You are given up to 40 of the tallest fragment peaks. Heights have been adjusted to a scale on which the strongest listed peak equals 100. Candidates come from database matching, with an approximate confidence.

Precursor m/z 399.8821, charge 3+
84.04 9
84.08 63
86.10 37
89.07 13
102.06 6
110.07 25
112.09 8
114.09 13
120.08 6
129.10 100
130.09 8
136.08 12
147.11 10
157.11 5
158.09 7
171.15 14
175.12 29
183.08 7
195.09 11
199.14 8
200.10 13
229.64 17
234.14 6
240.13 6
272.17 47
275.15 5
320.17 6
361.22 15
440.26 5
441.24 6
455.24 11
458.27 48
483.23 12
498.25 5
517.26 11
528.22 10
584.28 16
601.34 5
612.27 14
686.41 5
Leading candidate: RYYEKPSVR
Assignment confidence: 0.99
Other candidates: none close
Cleavages seen: 6 of 8 | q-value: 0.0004 | Protein: Small ribosomal subunit protein bS21 (rpsU, A0A0K2GJ41) | Location: 34-42 | Taxon: Nitrospira moscoviensis | Observed mass: 1196.624 Da
Peak identities: 84.04 is imm(E-H2O); 84.08 is imm(K-NH3); 102.06 is imm(E); 112.09 is imm(R-NH3); 136.08 is imm(Y); 157.11 is y1-H2O; 158.09 is y1-NH3; 175.12 is y1; 229.64 is y4^2; 320.17 is b2; 361.22 is y3; 440.26 is y4-H2O; 441.24 is y4-NH3; 455.24 is a3; 458.27 is y4; 483.23 is b3; 584.28 is a4; 612.27 is b4

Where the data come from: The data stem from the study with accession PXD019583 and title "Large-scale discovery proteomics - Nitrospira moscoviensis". organism=Nitrospira moscoviensis. Sample details: run type: fraction series; strain: M-1; genome: NZ_CP011801.1; material: cells; medium: NOB mineral salts medium with nitrite; setting: membrane bioreactor, steady state; extract: soluble protein fraction, high pH reversed-phase fractionated; fraction: high pH fraction 3. Proteins were proteolysed with trypsin. MS used: Q Exactive.